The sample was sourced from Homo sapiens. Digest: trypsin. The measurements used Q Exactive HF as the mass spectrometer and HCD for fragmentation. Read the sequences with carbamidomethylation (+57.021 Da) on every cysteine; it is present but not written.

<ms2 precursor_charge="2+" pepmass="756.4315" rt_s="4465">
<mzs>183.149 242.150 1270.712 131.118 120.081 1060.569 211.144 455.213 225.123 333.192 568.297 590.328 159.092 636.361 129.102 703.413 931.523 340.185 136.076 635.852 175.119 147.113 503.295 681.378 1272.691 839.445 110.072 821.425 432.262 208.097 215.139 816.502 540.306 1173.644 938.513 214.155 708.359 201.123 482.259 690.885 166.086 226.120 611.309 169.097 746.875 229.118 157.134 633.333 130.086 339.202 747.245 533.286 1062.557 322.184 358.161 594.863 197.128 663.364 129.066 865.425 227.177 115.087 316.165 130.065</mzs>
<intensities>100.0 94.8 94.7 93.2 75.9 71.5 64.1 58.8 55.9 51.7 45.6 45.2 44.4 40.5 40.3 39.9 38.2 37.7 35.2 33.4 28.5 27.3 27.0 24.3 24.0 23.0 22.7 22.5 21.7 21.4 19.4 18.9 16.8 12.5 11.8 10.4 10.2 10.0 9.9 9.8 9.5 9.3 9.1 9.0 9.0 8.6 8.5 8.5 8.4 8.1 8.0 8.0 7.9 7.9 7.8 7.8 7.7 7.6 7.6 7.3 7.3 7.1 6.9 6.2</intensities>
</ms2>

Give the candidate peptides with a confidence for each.
#1 IQPLEDIISAVWK	confident

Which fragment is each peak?
129.102 y1-H2O | 130.086 y1-NH3 | 147.113 y1 | 159.092 W immonium | 183.149 internal PL-CO | 201.123 internal IS | 211.144 internal PL | 214.155 a2 | 225.123 b2-NH3 | 226.120 internal QP | 227.177 internal II | 229.118 internal DI | 242.150 b2 | 316.165 y2-NH3 | 333.192 y2 | 339.202 b3 | 340.185 internal PLE | 358.161 internal LED | 432.262 y3 | 455.213 internal PLED | 503.295 y4 | 568.297 internal PLEDI | 590.328 y5 | 635.852 y11^2+ | 681.378 internal PLEDII | 690.885 y12-H2O^2+ | 703.413 y6 | 816.502 y7 | 931.523 y8 | 1060.569 y9 | 1173.644 y10 | 1270.712 y11

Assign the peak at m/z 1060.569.
Ion: y9. m/z: 1060.569. Corresponds to the last 9 residues (EDIISAVWK), charge 1+.

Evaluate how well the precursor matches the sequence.
theoretical_mz=756.4270; error=+5.9 ppm.

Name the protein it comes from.
Transcriptional regulator ATRX (ATRX, P46100), residues 2347 to 2359.